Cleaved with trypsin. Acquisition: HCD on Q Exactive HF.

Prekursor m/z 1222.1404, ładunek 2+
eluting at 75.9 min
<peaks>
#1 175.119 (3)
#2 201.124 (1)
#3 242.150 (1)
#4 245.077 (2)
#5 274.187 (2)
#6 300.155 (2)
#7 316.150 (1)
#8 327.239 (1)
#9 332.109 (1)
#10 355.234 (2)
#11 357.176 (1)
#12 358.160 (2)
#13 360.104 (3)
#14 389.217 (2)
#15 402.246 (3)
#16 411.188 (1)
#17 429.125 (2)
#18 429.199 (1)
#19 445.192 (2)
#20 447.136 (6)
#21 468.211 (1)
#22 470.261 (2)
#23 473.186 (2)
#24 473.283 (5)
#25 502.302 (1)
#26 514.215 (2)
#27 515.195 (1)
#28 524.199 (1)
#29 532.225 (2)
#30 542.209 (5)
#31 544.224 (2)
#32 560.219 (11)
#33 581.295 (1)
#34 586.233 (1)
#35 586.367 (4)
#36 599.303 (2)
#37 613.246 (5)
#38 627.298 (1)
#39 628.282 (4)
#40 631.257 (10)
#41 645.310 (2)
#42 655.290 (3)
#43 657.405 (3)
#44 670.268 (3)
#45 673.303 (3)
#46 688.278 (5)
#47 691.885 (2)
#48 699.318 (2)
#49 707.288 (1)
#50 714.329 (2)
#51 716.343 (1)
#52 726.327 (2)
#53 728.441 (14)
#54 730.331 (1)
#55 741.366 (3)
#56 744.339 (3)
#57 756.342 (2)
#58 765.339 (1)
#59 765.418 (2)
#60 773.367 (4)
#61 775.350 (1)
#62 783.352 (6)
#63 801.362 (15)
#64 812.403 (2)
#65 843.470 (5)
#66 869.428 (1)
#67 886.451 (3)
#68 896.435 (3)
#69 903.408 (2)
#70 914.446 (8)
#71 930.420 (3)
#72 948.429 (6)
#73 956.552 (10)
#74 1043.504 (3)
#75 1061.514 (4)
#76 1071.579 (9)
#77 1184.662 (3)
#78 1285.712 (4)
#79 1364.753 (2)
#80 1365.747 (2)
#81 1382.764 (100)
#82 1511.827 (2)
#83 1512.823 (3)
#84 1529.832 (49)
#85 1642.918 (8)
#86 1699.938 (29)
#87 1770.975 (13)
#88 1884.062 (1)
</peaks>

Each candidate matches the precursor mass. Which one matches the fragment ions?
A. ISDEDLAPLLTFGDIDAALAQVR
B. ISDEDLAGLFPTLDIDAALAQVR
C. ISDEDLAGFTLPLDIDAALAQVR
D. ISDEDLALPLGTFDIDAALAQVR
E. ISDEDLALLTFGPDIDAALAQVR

Answer: B, ISDEDLAGLFPTLDIDAALAQVR. Matched fragment ions of the b and y series: 19 for A, 29 for B, 23 for C, 19 for D and 19 for E.

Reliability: 99%
Annotated peaks: [(175.12, "y1+"), (274.19, "y2+"), (402.25, "y3+"), (473.28, "y4+"), (586.37, "y5+"), (657.41, "y6+"), (728.44, "y7+"), (843.47, "y8+"), (956.55, "y9+"), (1071.58, "y10+"), (1184.66, "y11+"), (1285.71, "y12+"), (1382.76, "y13+"), (691.89, "y13++"), (1529.83, "y14+"), (765.42, "y14++"), (1642.92, "y15+"), (1699.94, "y16+"), (1770.98, "y17+"), (1884.06, "y18+"), (201.12, "b2+"), (316.15, "b3+"), (445.19, "b4+"), (560.22, "b5+"), (673.30, "b6+"), (744.34, "b7+"), (801.36, "b8+"), (914.45, "b9+"), (1061.51, "b10+"), (1364.75, "y13-H2O+"), (1365.75, "y13-NH3+"), (1511.83, "y14-H2O+"), (542.21, "b5-H2O+"), (655.29, "b6-H2O+"), (726.33, "b7-H2O+"), (783.35, "b8-H2O+"), (896.44, "b9-H2O+"), (1043.50, "b10-H2O+"), (532.23, "a5+"), (645.31, "a6+"), (716.34, "a7+"), (773.37, "a8+"), (886.45, "a9+"), (242.15, "LAG internal"), (245.08, "DE internal"), (300.16, "DLA internal"), (332.11, "SDE internal"), (355.23, "LAGL internal"), (357.18, "DLAG internal"), (358.16, "EDL internal"), (360.10, "DED internal"), (389.22, "AGLF internal"), (429.20, "EDLA internal"), (447.14, "SDED internal"), (473.19, "DEDL internal"), (1512.82, "y14-H2O+ M+1")]